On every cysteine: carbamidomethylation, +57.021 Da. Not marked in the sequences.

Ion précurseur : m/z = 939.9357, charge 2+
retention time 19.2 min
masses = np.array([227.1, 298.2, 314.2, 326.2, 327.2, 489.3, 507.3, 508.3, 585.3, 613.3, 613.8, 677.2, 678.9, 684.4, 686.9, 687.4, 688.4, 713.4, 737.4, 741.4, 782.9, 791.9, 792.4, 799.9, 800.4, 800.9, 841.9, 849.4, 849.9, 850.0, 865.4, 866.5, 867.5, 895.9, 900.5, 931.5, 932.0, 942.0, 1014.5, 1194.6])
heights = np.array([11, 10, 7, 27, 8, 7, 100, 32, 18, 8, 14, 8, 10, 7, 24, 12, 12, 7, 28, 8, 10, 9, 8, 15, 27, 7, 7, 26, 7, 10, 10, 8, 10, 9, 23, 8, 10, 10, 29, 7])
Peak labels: -
Suggested sequence: none found
Neutral mass: 1877.857 Da

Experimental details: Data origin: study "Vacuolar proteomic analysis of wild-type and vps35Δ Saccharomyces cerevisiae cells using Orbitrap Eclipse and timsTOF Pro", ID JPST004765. Sample organism: Saccharomyces cerevisiae. Recorded for this sample: strain: BY4741; material: isolated vacuoles; genotype: wild type; time: stationary phase. The digest was prepared with trypsin. Expect fragment mass errors of up to 0.5 m/z.